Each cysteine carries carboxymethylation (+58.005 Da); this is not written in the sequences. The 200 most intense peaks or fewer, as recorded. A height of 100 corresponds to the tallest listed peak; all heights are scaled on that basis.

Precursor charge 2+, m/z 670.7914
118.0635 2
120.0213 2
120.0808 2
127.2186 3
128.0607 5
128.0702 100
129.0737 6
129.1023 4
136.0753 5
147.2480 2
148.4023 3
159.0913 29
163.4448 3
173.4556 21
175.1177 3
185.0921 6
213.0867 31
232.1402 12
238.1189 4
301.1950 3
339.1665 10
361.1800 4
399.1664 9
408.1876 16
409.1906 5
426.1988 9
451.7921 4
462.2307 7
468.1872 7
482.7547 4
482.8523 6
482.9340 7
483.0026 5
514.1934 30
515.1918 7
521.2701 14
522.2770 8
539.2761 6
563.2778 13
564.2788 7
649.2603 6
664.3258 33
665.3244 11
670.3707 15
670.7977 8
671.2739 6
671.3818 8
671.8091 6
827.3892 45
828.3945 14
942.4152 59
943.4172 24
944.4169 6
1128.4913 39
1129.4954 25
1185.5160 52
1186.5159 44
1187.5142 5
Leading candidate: PDWDYTTTEGR
Match confidence: high
Monoisotopic mass: 1339.5681 Da
Error: +0.1 ppm
Matched intensity: 50%
Bond coverage: 9 of 10
Observed mass: 1339.568 Da
Order not fixed by the main ion series: P1-D2
Assignments: [(942.4152, "y8"), (827.3892, "y7"), (1128.4913, "y9"), (664.3258, "y6"), (213.0867, "b2"), (514.1934, "b4"), (159.0913, "imm W"), (1129.4954, "y9 isotope"), (943.4172, "y8 isotope"), (828.3945, "y7 isotope"), (563.2778, "y5"), (232.1402, "y2"), (665.3244, "y6 isotope"), (399.1664, "b3"), (564.2788, "y5 isotope"), (462.2307, "y4"), (515.1918, "b4 isotope"), (944.4169, "y8 2nd isotope"), (185.0921, "a2"), (136.0753, "imm Y"), (361.1800, "y3"), (175.1177, "y1")]

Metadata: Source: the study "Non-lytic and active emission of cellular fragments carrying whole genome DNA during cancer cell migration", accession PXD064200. Taxon: Mus musculus. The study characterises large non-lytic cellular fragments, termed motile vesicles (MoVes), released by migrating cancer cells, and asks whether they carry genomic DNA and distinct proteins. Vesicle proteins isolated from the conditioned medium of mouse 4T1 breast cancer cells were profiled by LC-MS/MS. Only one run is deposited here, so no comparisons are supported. Proteins were subjected to digestion with trypsin. The measurements were made on Orbitrap Fusion.